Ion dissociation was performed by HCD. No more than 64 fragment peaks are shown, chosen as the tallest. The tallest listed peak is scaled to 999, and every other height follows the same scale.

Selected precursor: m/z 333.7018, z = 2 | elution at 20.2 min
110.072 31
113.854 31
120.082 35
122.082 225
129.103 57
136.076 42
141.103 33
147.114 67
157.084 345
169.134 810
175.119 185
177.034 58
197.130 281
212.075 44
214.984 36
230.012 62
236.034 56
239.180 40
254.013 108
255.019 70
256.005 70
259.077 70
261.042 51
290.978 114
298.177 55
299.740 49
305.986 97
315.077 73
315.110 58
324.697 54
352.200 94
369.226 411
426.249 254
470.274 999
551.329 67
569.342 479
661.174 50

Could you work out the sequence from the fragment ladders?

The precursor's neutral mass is 665.389 Da, given m/z 333.7018 and charge 2+.

Reading the y ions from the C-terminus, with water plus a proton (19.018) as the start:
y1 175.119: +156.101 = R
y3 369.226: +194.107 = a mass that would fit P + P
y4 470.274: +101.048 = T
y5 569.342: +99.068 = V
Subtracting the last y ion from MH+: 97.05 = P

b ladder, starting at 1.007 for a proton, read from the N-terminus:
b2 197.130: +196.123 = a gap that fits P + V (order open)
b3 298.177: +101.047 = T
Final b -> MH+ less water: 350.21 = a gap that this step does not resolve

Result: PVT<194.107>R, incomplete where a mass is shown.

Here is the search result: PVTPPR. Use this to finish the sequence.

The gap of 194.107 is PP, calculated 194.106.
Calculated mass 665.386 Da; observed 665.389 Da.

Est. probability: 85%
Identified fragments: 470.274 = y4 | 169.134 = a2 | 569.342 = y5 | 369.226 = y3 | 197.130 = b2 | 175.119 = y1 | 352.200 = y3-17 | 551.329 = y5-18 | 298.177 = b3 | 324.697 = p-18^2+